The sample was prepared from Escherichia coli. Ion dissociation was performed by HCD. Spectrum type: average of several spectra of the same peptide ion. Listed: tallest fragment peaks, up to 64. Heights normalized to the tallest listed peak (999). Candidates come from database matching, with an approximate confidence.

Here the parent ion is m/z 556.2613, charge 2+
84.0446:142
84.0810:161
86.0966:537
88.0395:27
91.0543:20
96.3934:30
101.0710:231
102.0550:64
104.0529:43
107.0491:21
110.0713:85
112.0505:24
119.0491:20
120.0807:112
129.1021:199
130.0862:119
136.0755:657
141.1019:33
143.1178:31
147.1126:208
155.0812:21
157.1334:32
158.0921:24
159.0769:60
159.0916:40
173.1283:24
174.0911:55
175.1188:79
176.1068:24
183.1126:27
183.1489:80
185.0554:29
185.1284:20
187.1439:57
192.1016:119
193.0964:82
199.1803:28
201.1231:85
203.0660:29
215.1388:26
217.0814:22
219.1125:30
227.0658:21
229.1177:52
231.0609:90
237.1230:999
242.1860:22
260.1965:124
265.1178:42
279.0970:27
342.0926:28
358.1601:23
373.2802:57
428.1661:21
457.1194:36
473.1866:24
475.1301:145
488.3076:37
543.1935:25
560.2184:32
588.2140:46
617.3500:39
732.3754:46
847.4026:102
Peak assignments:
- y1 +K, 147.1126
- y2 +L, 260.1965
- y3 +L, 373.2802
- y4 +D, 488.3076
- y5 +E, 617.3500
- y6 +D, 732.3754
- y7 +D, 847.4026
- b2 +TY, 265.1178
- y1-H2O, 129.1021
- y1-NH3, 130.0862
- y2-H2O, 242.1860
- a2, 237.1230
- internal DL-CO, 201.1231
- internal DD-CO, 203.0660
- internal DL, 229.1177
- internal DD, 231.0609
- internal YD, 279.0970
- internal EDL, 358.1601
- internal DEDL, 473.1866
- internal DDED, 475.1301
- Imm-E-H2O, 84.0446
- Imm-K-NH3, 84.0810
- Imm-L/I, 86.0966
- Imm-D, 88.0395
- Imm-E, 102.0550
- Imm-Y, 136.0755
Top hit: TYDDEDLLK
Chance of being right: 99%
Modifications: none